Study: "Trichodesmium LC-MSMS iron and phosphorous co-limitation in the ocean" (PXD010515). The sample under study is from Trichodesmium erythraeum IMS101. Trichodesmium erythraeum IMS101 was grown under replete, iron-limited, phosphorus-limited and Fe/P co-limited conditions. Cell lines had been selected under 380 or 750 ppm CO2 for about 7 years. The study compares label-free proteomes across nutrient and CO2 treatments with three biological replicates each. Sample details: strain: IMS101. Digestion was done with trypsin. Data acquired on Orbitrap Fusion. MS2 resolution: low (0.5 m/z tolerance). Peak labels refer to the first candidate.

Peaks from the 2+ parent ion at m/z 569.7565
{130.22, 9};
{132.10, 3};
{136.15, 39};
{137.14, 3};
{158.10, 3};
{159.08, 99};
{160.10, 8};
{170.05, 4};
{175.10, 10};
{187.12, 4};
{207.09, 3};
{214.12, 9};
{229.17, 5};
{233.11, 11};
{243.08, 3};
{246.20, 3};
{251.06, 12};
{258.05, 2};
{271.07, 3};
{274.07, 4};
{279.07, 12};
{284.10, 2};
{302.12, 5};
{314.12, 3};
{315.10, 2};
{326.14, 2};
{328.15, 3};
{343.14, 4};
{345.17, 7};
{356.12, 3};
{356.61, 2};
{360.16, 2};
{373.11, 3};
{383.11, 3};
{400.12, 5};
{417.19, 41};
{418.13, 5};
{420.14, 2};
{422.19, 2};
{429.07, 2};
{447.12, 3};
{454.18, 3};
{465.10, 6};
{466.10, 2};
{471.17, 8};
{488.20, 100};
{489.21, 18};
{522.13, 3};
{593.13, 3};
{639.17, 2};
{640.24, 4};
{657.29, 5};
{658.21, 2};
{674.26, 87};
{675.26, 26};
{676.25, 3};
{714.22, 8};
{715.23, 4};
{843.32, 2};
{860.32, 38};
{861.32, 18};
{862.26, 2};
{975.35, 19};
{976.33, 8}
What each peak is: 175.10 (y1); 246.20 (y2); 360.16 (y3); 417.19 (y4); 488.20 (y5); 674.26 (y6); 860.32 (y7); 975.35 (y8); 279.07 (b2); 465.10 (b3); 158.10 (y1-NH3); 343.14 (y3-NH3); 400.12 (y4-NH3); 471.17 (y5-NH3); 657.29 (y6-NH3); 843.32 (y7-NH3); 447.12 (b3-H2O); 251.06 (a2); 159.08 (immonium W); 418.13 (y4 M+1); 466.10 (b3 M+1); 489.21 (y5 M+1); 658.21 (y6-NH3 M+1); 675.26 (y6 M+1); 861.32 (y7 M+1); 976.33 (y8 M+1)
Assignment: YDWWAGNAR
ID confidence: secure, 99%
Chemical formula: C53H67N15O14 | Calculated mass: 1137.4992 Da | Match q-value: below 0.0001 | Protein: Photosystem antenna protein-like (Tery_1667, Q114Y6) | Residues: 11-19 | Taxon: Trichodesmium erythraeum